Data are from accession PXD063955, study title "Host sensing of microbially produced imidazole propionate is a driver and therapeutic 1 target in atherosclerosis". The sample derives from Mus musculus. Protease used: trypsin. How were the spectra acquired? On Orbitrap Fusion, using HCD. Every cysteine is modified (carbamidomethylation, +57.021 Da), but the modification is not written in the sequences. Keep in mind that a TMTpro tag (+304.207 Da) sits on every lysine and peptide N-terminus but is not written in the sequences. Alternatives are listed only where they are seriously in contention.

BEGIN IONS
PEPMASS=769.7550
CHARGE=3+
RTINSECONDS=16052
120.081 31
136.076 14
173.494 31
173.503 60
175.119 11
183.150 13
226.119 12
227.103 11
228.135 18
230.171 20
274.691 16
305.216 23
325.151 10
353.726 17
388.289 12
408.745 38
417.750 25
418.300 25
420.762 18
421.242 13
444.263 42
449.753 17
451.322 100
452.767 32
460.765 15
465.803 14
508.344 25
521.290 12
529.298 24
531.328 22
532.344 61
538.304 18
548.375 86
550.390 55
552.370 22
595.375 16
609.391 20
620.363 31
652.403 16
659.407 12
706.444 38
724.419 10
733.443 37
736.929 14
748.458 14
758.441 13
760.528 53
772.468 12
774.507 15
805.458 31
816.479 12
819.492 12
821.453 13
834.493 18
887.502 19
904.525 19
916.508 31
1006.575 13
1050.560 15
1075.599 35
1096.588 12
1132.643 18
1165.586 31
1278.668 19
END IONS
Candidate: LNPQ[Deamidated]TGLIDYDQLALTAR
Estimated confidence: 0.95
Calculated mass: 2306.2443 Da | Precursor mass error: -0.5 ppm | Matched intensity: 19% | Cleavages seen: 11 of 17 | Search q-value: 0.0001 | Precursor neutral mass: 2306.243 Da | Residues whose order the peaks leave open: P3-Q4, T5-G6, Q12-L13, A14-A17
Peak labels: 136.076 Imm-Y, 175.119 y1, 305.216 cleaved tag, 418.300 b1, 531.328 y5, 532.344 b2, 758.441 b4, 772.468 y7, 887.502 y8, 916.508 b6, 1050.560 y9, 1165.586 y10, 1278.668 y11